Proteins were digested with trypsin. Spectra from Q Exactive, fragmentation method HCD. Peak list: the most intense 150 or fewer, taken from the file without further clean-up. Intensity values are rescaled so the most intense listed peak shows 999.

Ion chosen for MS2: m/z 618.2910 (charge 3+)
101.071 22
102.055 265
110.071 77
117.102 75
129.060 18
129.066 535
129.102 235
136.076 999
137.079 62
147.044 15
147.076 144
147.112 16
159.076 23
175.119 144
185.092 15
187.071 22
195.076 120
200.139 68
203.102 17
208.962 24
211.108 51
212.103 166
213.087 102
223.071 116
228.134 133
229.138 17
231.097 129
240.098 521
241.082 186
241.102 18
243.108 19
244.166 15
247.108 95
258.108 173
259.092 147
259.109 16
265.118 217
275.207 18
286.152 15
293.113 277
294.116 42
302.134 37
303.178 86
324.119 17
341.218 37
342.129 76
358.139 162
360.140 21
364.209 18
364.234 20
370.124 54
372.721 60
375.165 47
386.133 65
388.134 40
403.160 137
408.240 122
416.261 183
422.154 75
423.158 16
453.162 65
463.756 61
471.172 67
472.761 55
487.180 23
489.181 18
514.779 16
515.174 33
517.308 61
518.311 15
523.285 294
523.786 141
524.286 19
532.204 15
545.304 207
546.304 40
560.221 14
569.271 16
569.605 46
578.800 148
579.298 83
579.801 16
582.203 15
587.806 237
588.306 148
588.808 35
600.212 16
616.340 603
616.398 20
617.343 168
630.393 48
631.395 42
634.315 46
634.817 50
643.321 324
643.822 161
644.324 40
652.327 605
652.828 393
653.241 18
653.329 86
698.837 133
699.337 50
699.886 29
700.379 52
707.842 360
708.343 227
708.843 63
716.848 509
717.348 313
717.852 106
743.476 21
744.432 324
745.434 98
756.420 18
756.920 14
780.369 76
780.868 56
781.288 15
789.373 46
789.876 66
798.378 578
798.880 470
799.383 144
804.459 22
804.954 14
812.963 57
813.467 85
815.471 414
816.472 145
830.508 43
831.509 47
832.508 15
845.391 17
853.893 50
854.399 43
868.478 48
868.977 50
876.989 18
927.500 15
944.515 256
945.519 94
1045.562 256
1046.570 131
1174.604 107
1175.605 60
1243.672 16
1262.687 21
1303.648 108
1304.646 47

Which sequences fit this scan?
  EQYEEETEAKAELQR - 99%

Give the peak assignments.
{"101.071": "imm Q", "102.055": "a1", "136.076": "imm Y", "137.079": "imm Y isotope", "175.119": "y1", "200.139": "internal-AK", "203.102": "internal-ET-CO", "213.087": "internal-ET-H2O", "231.097": "internal-ET", "240.098": "b2-H2O", "241.082": "b2-NH3", "241.102": "b2-H2O isotope", "258.108": "b2", "259.092": "internal-EE", "259.109": "b2 isotope", "265.118": "internal-YE-CO", "286.152": "y2-NH3", "293.113": "internal-YE", "294.116": "internal-YE isotope", "302.134": "internal-TEA", "303.178": "y2", "342.129": "internal-EET-H2O", "360.140": "internal-EET", "364.209": "y6-NH3++", "370.124": "internal-EEE-H2O", "372.721": "y6++", "388.134": "internal-EEE", "403.160": "b3-H2O", "408.240": "y7++", "416.261": "y3", "422.154": "internal-YEE", "423.158": "internal-YEE isotope", "463.756": "y8-H2O++", "472.761": "y8++", "489.181": "internal-EEET", "523.285": "y9++", "523.786": "y9++ isotope", "524.286": "y9++ 2nd isotope", "532.204": "b4-H2O", "545.304": "y4", "546.304": "y4 isotope", "578.800": "y10-H2O++", "579.298": "y10-H2O++ isotope", "579.801": "y10-H2O++ 2nd isotope", "587.806": "y10++", "588.306": "y10++ isotope", "588.808": "y10++ 2nd isotope", "616.340": "y5", "617.343": "y5 isotope", "643.321": "y11-H2O++", "643.822": "y11-H2O++ isotope", "644.324": "y11-H2O++ 2nd isotope", "652.327": "y11++", "652.828": "y11++ isotope", "653.329": "y11++ 2nd isotope", "707.842": "y12-H2O++", "708.343": "y12-H2O++ isotope", "708.843": "y12-H2O++ 2nd isotope", "716.848": "y12++", "717.348": "y12++ isotope", "717.852": "y12++ 2nd isotope", "744.432": "y6", "745.434": "y6 isotope", "789.373": "y13-H2O++", "789.876": "y13-H2O++ isotope", "798.378": "y13++", "798.880": "y13++ isotope", "799.383": "y13++ 2nd isotope", "815.471": "y7", "816.472": "y7 isotope", "853.893": "y14-NH3++", "854.399": "y14-NH3++ isotope", "944.515": "y8", "945.519": "y8 isotope", "1045.562": "y9", "1046.570": "y9 isotope", "1174.604": "y10", "1175.605": "y10 isotope", "1303.648": "y11", "1304.646": "y11 isotope"}

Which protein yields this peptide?
Myosin-6 (MYH6, P13533), residues 1347 to 1361 (other genes whose proteins hold it: 1).

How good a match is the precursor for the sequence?
Referenced to the computed m/z of 618.2902, the error is +1.4 ppm.

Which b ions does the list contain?
b2.